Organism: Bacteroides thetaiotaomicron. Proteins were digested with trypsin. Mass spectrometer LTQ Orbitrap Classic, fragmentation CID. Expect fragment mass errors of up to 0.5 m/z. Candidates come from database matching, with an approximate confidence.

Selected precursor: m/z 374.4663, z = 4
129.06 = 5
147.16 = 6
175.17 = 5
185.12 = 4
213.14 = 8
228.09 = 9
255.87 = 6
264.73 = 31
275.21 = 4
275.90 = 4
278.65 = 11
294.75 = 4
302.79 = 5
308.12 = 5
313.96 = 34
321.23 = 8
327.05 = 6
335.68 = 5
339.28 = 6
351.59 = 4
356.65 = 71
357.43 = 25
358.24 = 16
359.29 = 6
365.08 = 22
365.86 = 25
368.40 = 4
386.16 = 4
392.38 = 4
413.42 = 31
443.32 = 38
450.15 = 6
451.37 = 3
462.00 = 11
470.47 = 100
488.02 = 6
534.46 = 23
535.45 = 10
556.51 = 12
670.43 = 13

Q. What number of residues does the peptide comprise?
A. Length: 14 residues.

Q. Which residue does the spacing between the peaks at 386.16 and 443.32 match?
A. Gap: 57.16 | Match: glycine (G) | Residue mass: 57.02

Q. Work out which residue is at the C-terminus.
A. Residue: lysine (K).

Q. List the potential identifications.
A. KGAEGLNIAFLHPK
Conf.: 0.98

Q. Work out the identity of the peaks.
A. 147.16 y1 +K | 356.65 y6^2 | 413.42 y7^2 +I | 470.47 y8^2 +N | 313.96 y8^3 | 386.16 b4 | 443.32 b5 +G | 556.51 b6 +L | 278.65 b6^2 | 670.43 b7 +N | 335.68 b7^2 | 392.38 b8^2 +I

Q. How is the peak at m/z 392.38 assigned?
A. The signal at m/z 392.38 is annotated b8^2: the first 8 residues (KGAEGLNI), charge 2+.

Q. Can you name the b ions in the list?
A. b4, b5, b6, b7 and b8.